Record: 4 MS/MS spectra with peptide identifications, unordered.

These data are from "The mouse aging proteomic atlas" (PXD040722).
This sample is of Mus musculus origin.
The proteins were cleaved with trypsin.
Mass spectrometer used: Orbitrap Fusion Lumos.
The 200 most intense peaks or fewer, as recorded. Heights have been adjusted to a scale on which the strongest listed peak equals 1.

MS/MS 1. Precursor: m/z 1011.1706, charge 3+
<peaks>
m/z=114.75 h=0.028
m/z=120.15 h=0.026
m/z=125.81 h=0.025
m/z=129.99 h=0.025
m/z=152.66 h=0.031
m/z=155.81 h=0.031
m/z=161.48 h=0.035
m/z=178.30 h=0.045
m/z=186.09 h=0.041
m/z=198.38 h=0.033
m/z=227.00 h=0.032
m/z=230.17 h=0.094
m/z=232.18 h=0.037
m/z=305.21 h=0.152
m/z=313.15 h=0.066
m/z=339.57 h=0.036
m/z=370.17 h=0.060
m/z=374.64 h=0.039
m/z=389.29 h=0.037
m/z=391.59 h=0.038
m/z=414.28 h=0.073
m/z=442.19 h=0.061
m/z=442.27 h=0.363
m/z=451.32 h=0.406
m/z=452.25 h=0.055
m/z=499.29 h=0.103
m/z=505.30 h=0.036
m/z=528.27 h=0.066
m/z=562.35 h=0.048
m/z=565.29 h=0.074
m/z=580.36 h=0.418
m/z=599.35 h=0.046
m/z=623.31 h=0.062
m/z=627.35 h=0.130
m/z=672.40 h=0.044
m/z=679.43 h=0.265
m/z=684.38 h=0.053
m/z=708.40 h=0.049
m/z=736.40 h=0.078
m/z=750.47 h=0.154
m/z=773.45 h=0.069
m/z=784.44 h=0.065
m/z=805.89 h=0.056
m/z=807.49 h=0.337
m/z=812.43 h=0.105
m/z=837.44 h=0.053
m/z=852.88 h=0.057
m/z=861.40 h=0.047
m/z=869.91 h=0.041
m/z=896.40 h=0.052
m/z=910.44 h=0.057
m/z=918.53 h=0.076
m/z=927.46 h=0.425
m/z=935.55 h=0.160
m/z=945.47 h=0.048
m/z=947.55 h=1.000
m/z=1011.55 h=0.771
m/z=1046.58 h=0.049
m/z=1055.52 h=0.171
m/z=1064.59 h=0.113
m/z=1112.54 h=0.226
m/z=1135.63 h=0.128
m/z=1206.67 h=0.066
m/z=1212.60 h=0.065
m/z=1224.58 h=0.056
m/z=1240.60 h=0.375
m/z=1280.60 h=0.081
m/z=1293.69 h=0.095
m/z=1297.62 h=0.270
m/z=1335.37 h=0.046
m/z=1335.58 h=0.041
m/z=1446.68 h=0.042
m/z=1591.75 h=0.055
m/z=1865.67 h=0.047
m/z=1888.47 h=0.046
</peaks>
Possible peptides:
1. [+304.2071]-HGQGQDQGQGPSQESAAEQGAVEK[+304.2071], probability 0.99
Modifications: a TMTpro tag on the N-terminus and a TMTpro tag on K24; Calculated monoisotopic mass: 3030.4888 Da; Protein: Synaptophysin-like protein 2 (Sypl2, O89104); Location: 240-263; Taxon: Mus musculus; Observed mass: 3030.490 Da
Peaks accounted for: 927.46 = b6 | 580.36 = y2 | 451.32 = y1 | 1240.60 = b9 | 442.27 = b1 | 807.49 = y5 | 1297.62 = b10 | 679.43 = y3 | 1112.54 = b8 | 1055.52 = b7 | 935.55 = y6 | 750.47 = y4 | 305.21 = intact tag | 627.35 = b3 | 1135.63 = y8 | 1064.59 = y7 | 812.43 = b5 | 499.29 = b2 | 1293.69 = y10 | 1280.60 = b10-NH3 | 918.53 = y6-NH3 | 414.28 = a1 | 1206.67 = y9 | 528.27 = b7++ | 313.15 = int(PSQ) | 1212.60 = a9 | 784.44 = a5 | 442.19 = int(PSQE) | 370.17 = int(QGPS) | 910.44 = b6-NH3 | 1591.75 = b13-H2O | 684.38 = b4 | 1046.58 = y7-H2O | 562.35 = y2-H2O | 861.40 = b14-NH3++ | 599.35 = a3 | 186.09 = int(GQ) | 869.91 = b14++

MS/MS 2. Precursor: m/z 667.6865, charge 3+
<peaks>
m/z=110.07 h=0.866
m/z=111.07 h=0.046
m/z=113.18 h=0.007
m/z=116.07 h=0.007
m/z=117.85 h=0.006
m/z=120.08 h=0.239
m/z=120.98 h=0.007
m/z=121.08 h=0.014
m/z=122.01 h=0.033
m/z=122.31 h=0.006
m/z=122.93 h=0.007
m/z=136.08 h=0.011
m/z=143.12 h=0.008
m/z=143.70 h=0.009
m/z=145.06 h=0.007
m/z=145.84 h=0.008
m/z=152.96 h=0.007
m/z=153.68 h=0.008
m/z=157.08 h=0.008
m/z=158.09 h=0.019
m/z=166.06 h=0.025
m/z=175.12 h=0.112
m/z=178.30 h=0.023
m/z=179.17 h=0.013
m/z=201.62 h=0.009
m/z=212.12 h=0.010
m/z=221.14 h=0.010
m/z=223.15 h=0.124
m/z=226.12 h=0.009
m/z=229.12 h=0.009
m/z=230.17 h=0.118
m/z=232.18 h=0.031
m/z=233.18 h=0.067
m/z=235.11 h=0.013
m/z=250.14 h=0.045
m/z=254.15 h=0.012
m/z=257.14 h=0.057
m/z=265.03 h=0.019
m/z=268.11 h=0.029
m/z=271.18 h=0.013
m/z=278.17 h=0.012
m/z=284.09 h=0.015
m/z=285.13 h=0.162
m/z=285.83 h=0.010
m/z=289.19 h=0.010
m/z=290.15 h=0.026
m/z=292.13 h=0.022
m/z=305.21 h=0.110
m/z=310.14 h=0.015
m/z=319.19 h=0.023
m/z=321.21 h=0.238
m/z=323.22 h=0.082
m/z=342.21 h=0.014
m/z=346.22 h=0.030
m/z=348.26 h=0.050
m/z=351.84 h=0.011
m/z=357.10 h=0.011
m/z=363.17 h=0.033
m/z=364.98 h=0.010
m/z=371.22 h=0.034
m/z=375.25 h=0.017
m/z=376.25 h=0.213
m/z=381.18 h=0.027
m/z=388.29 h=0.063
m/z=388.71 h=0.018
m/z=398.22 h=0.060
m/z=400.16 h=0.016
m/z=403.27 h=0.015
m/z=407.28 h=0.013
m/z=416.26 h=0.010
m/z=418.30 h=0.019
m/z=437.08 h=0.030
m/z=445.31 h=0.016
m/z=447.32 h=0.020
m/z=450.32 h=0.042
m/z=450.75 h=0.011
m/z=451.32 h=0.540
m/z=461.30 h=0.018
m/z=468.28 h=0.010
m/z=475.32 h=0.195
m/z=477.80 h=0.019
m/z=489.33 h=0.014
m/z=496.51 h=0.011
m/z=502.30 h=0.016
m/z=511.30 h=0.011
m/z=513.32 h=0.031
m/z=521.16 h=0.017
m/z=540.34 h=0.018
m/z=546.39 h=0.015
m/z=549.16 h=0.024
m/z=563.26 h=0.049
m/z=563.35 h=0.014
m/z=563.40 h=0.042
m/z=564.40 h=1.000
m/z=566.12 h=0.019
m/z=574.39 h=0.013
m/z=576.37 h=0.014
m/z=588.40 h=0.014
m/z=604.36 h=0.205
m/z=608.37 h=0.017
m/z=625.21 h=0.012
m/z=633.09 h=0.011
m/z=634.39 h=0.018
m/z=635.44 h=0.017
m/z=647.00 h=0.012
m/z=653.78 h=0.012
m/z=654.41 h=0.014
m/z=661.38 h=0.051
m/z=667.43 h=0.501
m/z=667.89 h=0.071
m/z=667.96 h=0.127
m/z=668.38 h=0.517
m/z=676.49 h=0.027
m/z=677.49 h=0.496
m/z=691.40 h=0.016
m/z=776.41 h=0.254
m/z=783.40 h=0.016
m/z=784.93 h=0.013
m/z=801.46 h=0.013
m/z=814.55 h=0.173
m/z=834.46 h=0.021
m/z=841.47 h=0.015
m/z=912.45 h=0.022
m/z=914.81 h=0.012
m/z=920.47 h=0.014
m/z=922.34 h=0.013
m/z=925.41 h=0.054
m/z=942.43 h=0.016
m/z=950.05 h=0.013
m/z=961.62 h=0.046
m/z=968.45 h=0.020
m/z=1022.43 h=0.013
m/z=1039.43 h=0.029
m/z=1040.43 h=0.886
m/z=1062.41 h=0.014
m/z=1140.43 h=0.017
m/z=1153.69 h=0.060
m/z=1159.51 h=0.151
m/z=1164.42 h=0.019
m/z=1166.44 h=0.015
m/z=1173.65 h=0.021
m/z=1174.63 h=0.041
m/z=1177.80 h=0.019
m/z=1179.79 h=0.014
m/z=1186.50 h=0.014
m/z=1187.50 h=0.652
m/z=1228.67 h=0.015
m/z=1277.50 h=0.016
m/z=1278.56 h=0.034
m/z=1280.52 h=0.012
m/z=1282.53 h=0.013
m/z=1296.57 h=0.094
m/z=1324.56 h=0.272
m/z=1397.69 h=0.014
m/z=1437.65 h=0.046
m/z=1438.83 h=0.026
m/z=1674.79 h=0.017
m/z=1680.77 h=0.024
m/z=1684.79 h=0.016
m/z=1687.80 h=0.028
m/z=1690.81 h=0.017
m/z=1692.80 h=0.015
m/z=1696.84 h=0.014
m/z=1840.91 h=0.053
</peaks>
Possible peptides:
1. [+304.2071]-AVEGDC[+45.9877]DFHILK[+304.2071], probability 0.90
Protein: Alpha-2-HS-glycoprotein (Ahsg, P29699); Location: 109-120; Taxon: Mus musculus; Observed mass: 2000.038 Da
Peaks accounted for: 564.40 = y2 | 1040.43 = b7 | 110.07 = immonium H | 1187.50 = b8 | 451.32 = y1 | 677.49 = y3 | 1324.56 = b9 | 776.41 = b5 | 120.08 = immonium F | 376.25 = b1 | 604.36 = b3 | 475.32 = b2 | 814.55 = y4 | 285.13 = int(FH) | 1159.51 = a8 | 305.21 = intact tag | 1296.57 = a9 | 398.22 = int(FHI) | 257.14 = int(FH-CO) | 925.41 = b6 | 661.38 = b4 | 348.26 = a1 | 111.07 = immonium H isotope | 961.62 = y5 | 1437.65 = b10 | 437.08 = int(GDC[+45.9877]D) | 549.16 = int(C[+45.9877]DFH) | 447.32 = a2 | 265.03 = int(DC[+45.9877]) | 400.16 = int(DFH) | 546.39 = y2-H2O | 1397.69 = y9 | 576.37 = a3 | 121.08 = immonium F isotope | 1022.43 = b7-H2O | 653.78 = b9-H2O++ | 511.30 = int(FHIL) | 229.12 = int(VE)

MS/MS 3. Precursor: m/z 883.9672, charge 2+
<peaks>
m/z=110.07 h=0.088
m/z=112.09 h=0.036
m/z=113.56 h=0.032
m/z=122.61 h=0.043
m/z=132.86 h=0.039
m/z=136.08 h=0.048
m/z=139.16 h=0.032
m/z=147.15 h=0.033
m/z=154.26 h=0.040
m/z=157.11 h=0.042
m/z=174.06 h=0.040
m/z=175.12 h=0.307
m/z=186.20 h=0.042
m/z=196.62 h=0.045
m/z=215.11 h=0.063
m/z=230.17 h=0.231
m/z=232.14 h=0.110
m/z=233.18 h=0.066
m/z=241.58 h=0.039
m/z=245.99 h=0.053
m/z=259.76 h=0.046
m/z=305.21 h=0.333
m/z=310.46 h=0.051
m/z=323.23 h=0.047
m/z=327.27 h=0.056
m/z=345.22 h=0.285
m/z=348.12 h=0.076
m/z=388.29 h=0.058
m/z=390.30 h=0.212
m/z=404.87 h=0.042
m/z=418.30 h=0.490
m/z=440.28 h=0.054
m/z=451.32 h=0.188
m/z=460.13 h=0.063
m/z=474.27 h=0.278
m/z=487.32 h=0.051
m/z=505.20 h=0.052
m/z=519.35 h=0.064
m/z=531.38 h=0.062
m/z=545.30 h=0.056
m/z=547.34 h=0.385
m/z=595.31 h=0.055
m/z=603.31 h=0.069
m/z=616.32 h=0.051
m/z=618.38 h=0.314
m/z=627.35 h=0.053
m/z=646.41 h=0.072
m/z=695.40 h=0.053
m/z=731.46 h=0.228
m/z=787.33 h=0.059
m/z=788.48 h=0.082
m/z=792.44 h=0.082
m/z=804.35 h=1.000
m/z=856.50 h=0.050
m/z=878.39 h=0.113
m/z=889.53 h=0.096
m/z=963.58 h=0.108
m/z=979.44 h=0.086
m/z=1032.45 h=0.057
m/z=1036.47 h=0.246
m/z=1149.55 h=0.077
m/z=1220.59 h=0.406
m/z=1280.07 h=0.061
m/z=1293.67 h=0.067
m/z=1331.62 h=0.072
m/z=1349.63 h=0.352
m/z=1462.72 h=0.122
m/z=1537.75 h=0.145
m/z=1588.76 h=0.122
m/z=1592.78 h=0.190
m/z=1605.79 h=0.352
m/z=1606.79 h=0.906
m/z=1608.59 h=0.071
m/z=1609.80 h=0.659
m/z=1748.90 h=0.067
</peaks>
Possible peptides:
1. [+304.2071]-LEALGTGW[+31.9898]EELGR, probability 0.90
Modifications: a TMTpro tag on the N-terminus and dioxidation on W8; Calculated monoisotopic mass: 1765.9171 Da; Protein: Spectrin beta chain (Sptbn2, Q68FG2); Location: 1147-1159; Taxon: Mus musculus; Observed mass: 1765.920 Da
Peaks accounted for: 804.35 = y6-NH3 | 418.30 = b1 | 1220.59 = y11 | 547.34 = b2 | 1349.63 = y12 | 305.21 = intact tag | 618.38 = b3 | 175.12 = y1 | 345.22 = y3 | 474.27 = y4 | 1036.47 = y9 | 731.46 = b4 | 390.30 = a1 | 878.39 = y7 | 232.14 = y2 | 889.53 = b6 | 979.44 = y8 | 788.48 = b5 | 1149.55 = y10 | 348.12 = int(W[+31.9898]E) | 1331.62 = y12-H2O | 603.31 = y5 | 1293.67 = b9 | 519.35 = a2 | 215.11 = y2-NH3 | 157.11 = y1-H2O | 112.09 = immonium R-NH3

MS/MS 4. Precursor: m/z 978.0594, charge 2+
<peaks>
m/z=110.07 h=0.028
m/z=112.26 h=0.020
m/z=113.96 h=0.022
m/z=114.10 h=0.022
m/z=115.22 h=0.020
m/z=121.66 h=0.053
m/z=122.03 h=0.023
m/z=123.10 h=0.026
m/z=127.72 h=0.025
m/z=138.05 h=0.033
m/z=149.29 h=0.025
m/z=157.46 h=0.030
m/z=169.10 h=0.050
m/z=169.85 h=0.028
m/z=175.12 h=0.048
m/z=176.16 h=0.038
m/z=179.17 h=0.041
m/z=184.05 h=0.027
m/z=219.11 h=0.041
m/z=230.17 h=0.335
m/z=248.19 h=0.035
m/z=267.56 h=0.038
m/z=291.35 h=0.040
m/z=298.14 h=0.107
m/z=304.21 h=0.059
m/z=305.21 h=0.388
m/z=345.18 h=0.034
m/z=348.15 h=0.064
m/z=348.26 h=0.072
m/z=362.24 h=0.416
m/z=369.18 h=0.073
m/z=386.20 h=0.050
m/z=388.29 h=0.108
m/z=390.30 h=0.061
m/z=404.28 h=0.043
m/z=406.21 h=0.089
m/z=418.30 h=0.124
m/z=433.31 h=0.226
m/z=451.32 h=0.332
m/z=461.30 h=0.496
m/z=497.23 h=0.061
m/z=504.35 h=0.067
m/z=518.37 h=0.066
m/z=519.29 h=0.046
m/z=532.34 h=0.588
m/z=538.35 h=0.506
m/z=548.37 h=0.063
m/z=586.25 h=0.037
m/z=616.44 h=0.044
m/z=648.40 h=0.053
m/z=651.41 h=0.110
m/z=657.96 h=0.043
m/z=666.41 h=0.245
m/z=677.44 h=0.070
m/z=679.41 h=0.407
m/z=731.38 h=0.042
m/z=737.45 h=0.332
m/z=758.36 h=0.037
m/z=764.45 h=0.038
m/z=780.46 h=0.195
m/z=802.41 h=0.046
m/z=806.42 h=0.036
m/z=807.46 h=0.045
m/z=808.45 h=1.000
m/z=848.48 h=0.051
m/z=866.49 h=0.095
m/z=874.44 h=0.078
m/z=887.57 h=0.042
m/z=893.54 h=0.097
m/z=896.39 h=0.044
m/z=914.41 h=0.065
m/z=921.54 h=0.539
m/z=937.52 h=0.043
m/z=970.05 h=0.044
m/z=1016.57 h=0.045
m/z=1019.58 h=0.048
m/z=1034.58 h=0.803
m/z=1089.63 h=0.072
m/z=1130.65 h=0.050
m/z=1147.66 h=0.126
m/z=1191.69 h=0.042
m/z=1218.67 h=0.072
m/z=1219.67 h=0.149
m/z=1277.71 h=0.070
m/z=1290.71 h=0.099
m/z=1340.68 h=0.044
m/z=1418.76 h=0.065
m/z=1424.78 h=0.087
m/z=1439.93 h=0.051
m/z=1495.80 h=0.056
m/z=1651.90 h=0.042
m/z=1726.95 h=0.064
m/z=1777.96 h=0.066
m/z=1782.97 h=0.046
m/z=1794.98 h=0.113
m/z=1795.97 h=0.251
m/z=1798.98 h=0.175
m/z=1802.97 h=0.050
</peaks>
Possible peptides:
1. [+304.2071]-GVAFELPAEAQSK[+304.2071], probability 0.99
Modifications: a TMTpro tag on the N-terminus and a TMTpro tag on K13; Calculated monoisotopic mass: 1954.1021 Da; Protein: Pyruvate dehydrogenase E1 component subunit beta, mitochondrial (Pdhb, Q9D051); Location: 207-219; Taxon: Mus musculus; Observed mass: 1954.104 Da
Peaks accounted for: 808.45 = b5 | 1034.58 = y7 | 532.34 = b3 | 921.54 = b6 | 538.35 = y2 | 461.30 = b2 | 362.24 = b1 | 679.41 = b4 | 305.21 = intact tag | 451.32 = y1 | 737.45 = y4 | 666.41 = y3 | 433.31 = a2 | 780.46 = a5 | 1147.66 = y8 | 651.41 = a4 | 298.14 = int(PAE) | 893.54 = a6 | 866.49 = y5 | 369.18 = int(PAEA) | 1089.63 = b8 | 1218.67 = b9 | 504.35 = a3 | 348.15 = int(AFE) | 497.23 = int(PAEAQ) | 648.40 = y3-H2O | 848.48 = y5-H2O | 169.10 = int(PA) | 1016.57 = y7-H2O | 937.52 = y6 | 219.11 = int(AF)